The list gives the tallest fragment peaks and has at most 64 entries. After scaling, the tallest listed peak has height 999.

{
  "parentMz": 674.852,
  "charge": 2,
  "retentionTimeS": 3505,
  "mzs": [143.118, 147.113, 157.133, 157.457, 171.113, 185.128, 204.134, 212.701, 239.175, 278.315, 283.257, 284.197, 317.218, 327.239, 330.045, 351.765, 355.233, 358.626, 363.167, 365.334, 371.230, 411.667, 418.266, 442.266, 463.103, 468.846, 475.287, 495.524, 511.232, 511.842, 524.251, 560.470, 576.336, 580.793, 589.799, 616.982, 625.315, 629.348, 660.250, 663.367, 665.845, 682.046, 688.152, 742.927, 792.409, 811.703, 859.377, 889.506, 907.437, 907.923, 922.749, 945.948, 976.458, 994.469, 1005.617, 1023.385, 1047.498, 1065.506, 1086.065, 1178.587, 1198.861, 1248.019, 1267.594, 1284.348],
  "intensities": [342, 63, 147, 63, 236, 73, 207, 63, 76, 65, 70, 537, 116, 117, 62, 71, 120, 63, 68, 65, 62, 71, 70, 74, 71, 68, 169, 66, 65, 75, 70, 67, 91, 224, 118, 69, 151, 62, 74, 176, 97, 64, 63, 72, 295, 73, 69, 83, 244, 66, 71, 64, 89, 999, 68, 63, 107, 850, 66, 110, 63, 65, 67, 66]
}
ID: GLLASDESTGTIGK
Probability correct: 0.99
Not ruled out: none close
Modified residues: none | Molecular formula: C56H97N15O23 | Theoretical neutral mass: 1347.6882 Da | Species: Chlamydomonas reinhardtii | Observed mass: 1347.689 Da | Residues whose order the peaks leave open: G1-L2
Identified fragments:
- 994.469: y10
- 1065.506: y11
- 284.197: b3
- 143.118: a2
- 792.409: y8
- 907.437: y9
- 171.113: b2
- 580.793: y12-H2O^2+
- 204.134: y2
- 663.367: y7
- 475.287: y5
- 157.133: internal-LA-CO
- 355.233: b4
- 589.799: y12^2+
- 327.239: a4
- 317.218: y3
- 1178.587: y12
- 1047.498: y11-H2O
- 665.845: precursor-H2O^2+
- 576.336: y6
- 976.458: y10-H2O
- 442.266: b5
- 185.128: internal-LA
- 418.266: y4
- 524.251: y11-H2O^2+
- 147.113: y1

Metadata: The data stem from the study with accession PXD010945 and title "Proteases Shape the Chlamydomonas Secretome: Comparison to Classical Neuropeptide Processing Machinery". Sample organism: Chlamydomonas reinhardtii. Conditions of this sample: material: soluble secretome of mating gametes; extract: SDS-PAGE gel slice, tryptic digest. Proteolysis: trypsin. Tandem mass spectra were obtained on Orbitrap Fusion.